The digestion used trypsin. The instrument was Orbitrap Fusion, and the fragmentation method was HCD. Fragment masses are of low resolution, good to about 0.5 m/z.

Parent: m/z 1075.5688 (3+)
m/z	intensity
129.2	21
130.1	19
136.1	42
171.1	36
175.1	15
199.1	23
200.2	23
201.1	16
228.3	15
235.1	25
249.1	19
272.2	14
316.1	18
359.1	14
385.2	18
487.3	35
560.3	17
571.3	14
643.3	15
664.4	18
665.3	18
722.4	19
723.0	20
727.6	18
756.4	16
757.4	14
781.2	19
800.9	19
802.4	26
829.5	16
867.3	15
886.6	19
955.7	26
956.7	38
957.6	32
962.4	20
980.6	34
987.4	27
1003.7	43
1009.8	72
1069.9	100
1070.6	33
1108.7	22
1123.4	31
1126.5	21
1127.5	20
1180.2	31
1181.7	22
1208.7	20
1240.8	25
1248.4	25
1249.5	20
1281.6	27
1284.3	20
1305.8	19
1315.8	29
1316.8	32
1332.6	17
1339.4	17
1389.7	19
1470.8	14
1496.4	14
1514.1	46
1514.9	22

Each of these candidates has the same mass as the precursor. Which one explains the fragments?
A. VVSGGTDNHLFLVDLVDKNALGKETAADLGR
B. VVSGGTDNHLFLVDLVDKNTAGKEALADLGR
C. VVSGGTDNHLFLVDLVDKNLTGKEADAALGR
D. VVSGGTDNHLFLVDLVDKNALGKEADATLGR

Option C: VVSGGTDNHLFLVDLVDKNLTGKEADAALGR. b and y ions matched: 15 for A, 15 for B, 18 for C and 15 for D.

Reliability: 0.99
Annotated peaks:
171.1,a2
175.1,y1
199.1,b2
487.3,y5
722.4,y14++
802.4,y8
829.5,y16++
867.3,b9
955.7,b18++
962.4,b10-H2O
980.6,b10 or y28+++
987.4,y10
1003.7,b19-H2O++ or y29-H2O+++
1009.8,y29+++
1069.9,prec-H2O+++
1123.4,y21++
1240.8,b12
1248.4,y23++
1315.8,y13
1514.1,y29++